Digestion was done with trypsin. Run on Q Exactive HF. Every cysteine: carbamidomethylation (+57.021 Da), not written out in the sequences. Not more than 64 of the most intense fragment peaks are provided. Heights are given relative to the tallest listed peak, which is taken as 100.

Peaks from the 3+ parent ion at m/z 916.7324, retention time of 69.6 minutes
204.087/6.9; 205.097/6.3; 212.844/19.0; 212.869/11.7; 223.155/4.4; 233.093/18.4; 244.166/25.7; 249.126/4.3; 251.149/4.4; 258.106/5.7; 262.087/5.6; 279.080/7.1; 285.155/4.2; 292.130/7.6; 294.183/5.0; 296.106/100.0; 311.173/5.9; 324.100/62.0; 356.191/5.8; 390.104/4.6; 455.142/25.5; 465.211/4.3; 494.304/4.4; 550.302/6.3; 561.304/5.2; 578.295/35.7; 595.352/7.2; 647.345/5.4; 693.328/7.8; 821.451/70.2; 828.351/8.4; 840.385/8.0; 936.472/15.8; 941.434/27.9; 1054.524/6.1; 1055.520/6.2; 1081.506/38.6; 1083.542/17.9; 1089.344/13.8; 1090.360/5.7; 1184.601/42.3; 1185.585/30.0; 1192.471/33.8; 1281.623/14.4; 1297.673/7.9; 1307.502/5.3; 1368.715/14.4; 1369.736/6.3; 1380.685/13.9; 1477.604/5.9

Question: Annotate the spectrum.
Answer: 223.155 = internal HL-CO, 233.093 = internal MT, 244.166 = y2, 251.149 = internal HL, 262.087 = internal TC, 292.130 = internal YQ, 296.106 = a2, 324.100 = b2, 455.142 = b3, 465.211 = internal PETH, 494.304 = y4, 578.295 = internal PETHL, 595.352 = y5, 821.451 = y7, 936.472 = y8, 1083.542 = y9, 1089.344 = b9, 1184.601 = y10, 1297.673 = y11, 1368.715 = y12

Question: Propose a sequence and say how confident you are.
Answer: CYMTCNDSGYQAITFDPETHLPK
How sure: almost certain

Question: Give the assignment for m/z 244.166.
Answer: Peak at m/z 244.166, assigned y2: the last 2 residues (PK), charge 1+.

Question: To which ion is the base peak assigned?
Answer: m/z: 296.106 | Ion: a2 | Description: the first 2 residues (CY), charge 1+, minus CO